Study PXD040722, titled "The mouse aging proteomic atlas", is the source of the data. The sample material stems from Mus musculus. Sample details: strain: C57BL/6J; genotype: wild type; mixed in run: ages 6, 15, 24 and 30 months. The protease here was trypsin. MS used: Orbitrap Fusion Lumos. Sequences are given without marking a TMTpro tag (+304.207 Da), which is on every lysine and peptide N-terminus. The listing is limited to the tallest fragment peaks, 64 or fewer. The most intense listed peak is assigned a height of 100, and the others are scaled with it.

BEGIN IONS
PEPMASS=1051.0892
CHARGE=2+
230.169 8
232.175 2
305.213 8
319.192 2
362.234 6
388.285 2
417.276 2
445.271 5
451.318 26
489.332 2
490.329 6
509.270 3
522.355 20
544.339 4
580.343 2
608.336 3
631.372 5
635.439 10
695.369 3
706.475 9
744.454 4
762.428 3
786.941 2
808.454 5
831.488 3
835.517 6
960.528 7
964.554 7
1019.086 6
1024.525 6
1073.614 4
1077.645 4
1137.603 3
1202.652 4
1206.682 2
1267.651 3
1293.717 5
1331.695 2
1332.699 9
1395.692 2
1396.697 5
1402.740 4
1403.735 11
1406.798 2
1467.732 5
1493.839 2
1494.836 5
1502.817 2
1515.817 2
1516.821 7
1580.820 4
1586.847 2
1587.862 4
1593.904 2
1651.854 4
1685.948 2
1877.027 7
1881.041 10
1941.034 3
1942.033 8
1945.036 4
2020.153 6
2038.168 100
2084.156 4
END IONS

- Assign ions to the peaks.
  451.318 → y1
522.355 → y2
635.439 → y3
706.475 → y4
835.517 → y5
964.554 → y6
1077.645 → y7
1206.682 → y8
1293.717 → y9
1406.798 → y10
1493.839 → y11
362.234 → b1
509.270 → b2
608.336 → b3
695.369 → b4
808.454 → b5
1024.525 → b7
1137.603 → b8
1395.692 → b10
445.271 → b2-CH4SO
544.339 → b3-CH4SO
631.372 → b4-CH4SO
744.454 → b5-CH4SO
831.488 → b6-CH4SO
960.528 → b7-CH4SO
1073.614 → b8-CH4SO
1202.652 → b9-CH4SO
1331.695 → b10-CH4SO
1402.740 → b11-CH4SO
1515.817 → b12-CH4SO
1586.847 → b13-CH4SO
580.343 → a3
1019.086 → prec-CH4SO++
305.213 → cleaved tag

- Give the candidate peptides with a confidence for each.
  #1 GM[Oxidation]VSLSEIEEALAK (0.99)